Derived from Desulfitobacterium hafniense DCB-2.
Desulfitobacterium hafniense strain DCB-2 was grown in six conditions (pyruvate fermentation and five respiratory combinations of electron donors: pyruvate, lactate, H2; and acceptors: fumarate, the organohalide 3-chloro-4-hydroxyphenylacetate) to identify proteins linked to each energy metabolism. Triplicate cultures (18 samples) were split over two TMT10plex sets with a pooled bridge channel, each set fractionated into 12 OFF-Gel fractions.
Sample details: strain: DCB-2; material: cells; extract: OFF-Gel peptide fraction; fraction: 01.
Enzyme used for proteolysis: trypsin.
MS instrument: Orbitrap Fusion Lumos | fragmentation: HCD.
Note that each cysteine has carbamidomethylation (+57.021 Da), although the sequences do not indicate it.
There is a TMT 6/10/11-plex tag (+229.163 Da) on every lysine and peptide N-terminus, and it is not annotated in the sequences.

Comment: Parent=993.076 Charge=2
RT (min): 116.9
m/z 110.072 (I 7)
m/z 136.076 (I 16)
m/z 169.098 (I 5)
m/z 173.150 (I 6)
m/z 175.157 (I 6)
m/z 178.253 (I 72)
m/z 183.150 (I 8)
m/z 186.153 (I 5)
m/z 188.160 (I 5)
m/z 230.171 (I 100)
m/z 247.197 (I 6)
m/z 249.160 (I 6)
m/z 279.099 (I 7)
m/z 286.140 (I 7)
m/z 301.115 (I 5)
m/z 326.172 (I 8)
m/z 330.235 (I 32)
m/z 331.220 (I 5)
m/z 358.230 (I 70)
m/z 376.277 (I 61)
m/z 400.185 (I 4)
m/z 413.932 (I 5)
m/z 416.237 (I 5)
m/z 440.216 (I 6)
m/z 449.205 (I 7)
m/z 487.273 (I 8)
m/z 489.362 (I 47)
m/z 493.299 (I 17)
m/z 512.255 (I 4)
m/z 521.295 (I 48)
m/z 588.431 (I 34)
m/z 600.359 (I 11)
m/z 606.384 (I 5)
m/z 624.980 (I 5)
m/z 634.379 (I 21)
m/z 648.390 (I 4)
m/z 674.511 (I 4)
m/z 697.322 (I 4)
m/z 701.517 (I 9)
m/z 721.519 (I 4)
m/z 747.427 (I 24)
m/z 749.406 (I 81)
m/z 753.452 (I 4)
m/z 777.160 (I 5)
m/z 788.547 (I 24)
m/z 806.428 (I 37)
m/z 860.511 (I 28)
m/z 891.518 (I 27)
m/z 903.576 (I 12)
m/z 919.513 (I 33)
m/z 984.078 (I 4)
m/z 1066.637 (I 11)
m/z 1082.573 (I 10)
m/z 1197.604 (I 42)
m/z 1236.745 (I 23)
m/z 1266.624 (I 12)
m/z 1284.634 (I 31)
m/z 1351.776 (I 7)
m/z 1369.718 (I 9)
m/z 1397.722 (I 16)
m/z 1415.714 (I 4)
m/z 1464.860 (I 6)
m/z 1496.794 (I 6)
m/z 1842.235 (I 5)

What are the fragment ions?
376.277 (y1 +K); 489.362 (y2 +L); 588.431 (y3 +V); 701.517 (y4 +I); 788.547 (y5 +S); 903.576 (y6 +D); 1066.637 (y7 +Y); 1236.745 (y9 +GL); 1351.776 (y10 +D); 1464.860 (y11 +L); 358.230 (b1 +Q); 521.295 (b2 +Y); 634.379 (b3 +L); 749.406 (b4 +D); 806.428 (b5 +G); 919.513 (b6 +L); 1082.573 (b7 +Y); 1197.604 (b8 +D); 1284.634 (b9 +S); 1397.722 (b10 +I); 1496.794 (b11 +V); 1266.624 (b9-H2O); 330.235 (a1); 493.299 (a2); 606.384 (a3); 891.518 (a6); 1369.718 (a10); 984.078 (precursor-H2O++); 279.099 (internal YD); 286.140 (internal LDG); 449.205 (internal YLDG); 136.076 (immonium Y); 230.171 (tag ion)

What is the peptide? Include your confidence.
QYLDGLYDSIVLK 99%